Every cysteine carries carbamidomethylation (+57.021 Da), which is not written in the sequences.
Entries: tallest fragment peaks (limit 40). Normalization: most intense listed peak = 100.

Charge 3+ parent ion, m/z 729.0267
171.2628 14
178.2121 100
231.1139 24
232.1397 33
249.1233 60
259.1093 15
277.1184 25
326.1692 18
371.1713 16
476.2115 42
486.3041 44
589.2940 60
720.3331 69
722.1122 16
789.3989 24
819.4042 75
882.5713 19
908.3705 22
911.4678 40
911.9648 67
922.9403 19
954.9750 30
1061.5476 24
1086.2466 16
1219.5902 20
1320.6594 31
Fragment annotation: y2+ +GR (232.1397), y4+ +ED (476.2115), y5+ +L (589.2940), y6+ +M (720.3331), y7+ +V (819.4042), y8+ +K(gg) (1061.5476), y10+ +SA (1219.5902), y11+ +T (1320.6594), y14++ +GSI (789.3989), y16++ +PF (911.4678), y17++ +S (954.9750), b2+ +EF (277.1184), b2-H2O+ (259.1093), a2+ (249.1233), int(VM) (231.1139), y16++ iso1 (911.9648)
Candidates:
1) EFSPFGSITSAK(gg)VMLEDGR (0.99)
Modifications: a diglycine remnant of ubiquitin on K12
Mass error: +2.8 ppm
Bond coverage: 11 of 18
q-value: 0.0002
From protein: Polyadenylate-binding protein 4 (PABPC4, Q13310)
Location: 313-331
Organism: Homo sapiens
Precursor neutral mass: 2184.058 Da

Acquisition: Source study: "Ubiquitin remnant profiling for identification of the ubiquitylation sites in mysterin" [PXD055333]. Sample origin: Homo sapiens. The sample: strain: HEK293T; material: cells; genotype: mysterin RING finger and RZ finger mutant (H4014N/H4509A) overexpression; extract: K-ε-GG ubiquitin remnant peptide enrichment. The protein sample was treated with trypsin for digestion. Fragmentation: HCD; instrument: Orbitrap Fusion Lumos.